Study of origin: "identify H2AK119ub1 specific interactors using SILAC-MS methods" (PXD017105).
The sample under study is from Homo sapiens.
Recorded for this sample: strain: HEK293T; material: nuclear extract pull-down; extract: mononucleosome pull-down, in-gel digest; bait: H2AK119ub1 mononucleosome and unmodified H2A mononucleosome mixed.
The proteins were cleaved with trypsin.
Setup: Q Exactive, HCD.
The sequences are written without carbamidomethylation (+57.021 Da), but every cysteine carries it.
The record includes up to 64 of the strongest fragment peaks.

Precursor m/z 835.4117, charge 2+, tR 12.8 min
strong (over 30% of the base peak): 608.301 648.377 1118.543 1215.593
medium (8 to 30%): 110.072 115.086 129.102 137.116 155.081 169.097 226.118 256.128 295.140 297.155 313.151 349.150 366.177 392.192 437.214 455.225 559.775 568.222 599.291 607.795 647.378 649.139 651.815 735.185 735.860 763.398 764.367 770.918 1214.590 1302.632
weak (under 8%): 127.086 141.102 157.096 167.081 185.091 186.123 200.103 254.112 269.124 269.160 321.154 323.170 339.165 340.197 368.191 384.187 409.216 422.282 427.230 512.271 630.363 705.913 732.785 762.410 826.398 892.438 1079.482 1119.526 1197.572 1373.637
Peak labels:
y3 +R(+10.01)TK(+8.01): 422.282
y5 +PE: 648.377
y6 +D: 763.398
y7 +E: 892.438
y9 +PE: 1118.543
y9++: 559.775
y10 +P: 1215.593
y10++: 608.301
y11 +S: 1302.632
y11++: 651.815
y13++ +PA: 735.860
y14++ +G: 764.367
b3 +AAG: 200.103
b4 +P: 297.155
b5 +A: 368.191
b6 +S: 455.225
y1-H2O: 137.116
y5-H2O: 630.363
y10-H2O: 1197.572
y10-H2O++: 599.291
b6-H2O: 437.214
a2: 115.086
a4: 269.160
a5: 340.197
a6: 427.230
precursor-H2O++: 826.398
GP-CO internal: 127.086
PA-CO internal: 141.102
GP internal: 155.081
SP-CO internal: 157.096
SP-H2O internal: 167.081
PA internal: 169.097
SP internal: 185.091
AGP internal: 226.118
PAS internal: 256.128
GPAS internal: 313.151
PPEED internal: 568.222
Rank 1: AAGPASPPEEDPER(+10.01)TK(+8.01), probability 0.99
Source protein: Zinc finger protein 512B (ZNF512B, Q96KM6) | Position in protein: 404-419 | Organism: Homo sapiens | Observed mass: 1668.809 Da | Order not fixed by the main ion series: P8-E9, P12-E13, R14-K16